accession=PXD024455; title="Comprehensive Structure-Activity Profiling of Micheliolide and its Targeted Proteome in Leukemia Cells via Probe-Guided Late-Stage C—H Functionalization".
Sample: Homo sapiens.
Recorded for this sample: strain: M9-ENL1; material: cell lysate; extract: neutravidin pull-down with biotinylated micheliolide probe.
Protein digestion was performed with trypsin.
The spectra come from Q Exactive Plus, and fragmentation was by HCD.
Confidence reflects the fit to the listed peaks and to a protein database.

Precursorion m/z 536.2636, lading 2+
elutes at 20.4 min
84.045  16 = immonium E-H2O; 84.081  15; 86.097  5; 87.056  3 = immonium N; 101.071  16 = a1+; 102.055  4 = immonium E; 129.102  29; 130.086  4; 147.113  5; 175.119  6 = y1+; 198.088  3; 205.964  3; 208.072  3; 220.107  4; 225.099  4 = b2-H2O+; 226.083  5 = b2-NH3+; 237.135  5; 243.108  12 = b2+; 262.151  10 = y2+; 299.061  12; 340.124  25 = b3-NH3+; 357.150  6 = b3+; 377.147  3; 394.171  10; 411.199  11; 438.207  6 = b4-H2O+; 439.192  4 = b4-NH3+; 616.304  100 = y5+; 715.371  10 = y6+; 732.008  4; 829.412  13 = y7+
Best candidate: QNNVPQESR
Reliability: firm
Not ruled out: none
Modified residues: none | Monoisotopic mass: 1070.5105 Da | Error: +2.0 ppm | Intensity explained: 67% | Bond coverage: 5 of 8 | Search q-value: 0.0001 | Protein match: Mediator of RNA polymerase II transcription subunit 23 (MED23, Q9ULK4) | Residues the ladder does not order: Q1-N2, P5-E7